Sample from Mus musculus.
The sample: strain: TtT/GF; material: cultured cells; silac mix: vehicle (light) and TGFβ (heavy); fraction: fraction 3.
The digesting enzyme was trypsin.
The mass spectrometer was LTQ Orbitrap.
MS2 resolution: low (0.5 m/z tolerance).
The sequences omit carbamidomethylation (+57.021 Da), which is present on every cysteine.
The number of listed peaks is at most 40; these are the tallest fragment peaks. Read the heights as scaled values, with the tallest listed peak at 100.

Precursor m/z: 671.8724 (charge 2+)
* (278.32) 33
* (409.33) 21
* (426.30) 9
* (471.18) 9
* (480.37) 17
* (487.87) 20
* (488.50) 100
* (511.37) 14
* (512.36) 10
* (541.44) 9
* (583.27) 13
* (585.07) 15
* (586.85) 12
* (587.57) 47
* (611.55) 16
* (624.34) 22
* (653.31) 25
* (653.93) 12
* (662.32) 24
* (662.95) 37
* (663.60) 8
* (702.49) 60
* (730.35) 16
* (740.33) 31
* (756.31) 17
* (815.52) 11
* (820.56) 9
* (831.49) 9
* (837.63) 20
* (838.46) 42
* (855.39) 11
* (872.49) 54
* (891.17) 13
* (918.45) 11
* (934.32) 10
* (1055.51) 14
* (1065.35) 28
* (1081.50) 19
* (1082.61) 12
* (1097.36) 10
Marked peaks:
  278.32 y2 +PR[+6.0201]
  488.50 y4 +PI
  587.57 y5 +V
  702.49 y6 +D
  815.52 y7 +I
  872.49 y8 +G
  586.85 y11(2+) +GNE
  471.18 b5
  756.31 b8 +GID
  855.39 b9 +V
  511.37 b6-NH3
  624.34 b7-NH3
  838.46 b9-NH3
  662.95 precursor-H2O(2+)
ID: IGGNEGIDVPIPR[+6.0201]
Match probability: 0.99
Alternatives: none in contention
Chemical formula: C52[13C]6H97N17O19; Calculated monoisotopic mass: 1341.7348 Da; Error: -3.4 ppm; Share of listed intensity explained: 54%; Bond coverage: 7 of 12; From protein: Far upstream element-binding protein 1 (Fubp1, Q91WJ8); Protein's organism: Mus musculus; Neutral mass: 1341.730 Da; Order taken from the database: I1-G2, G3-E5, P10-I11, P12-R13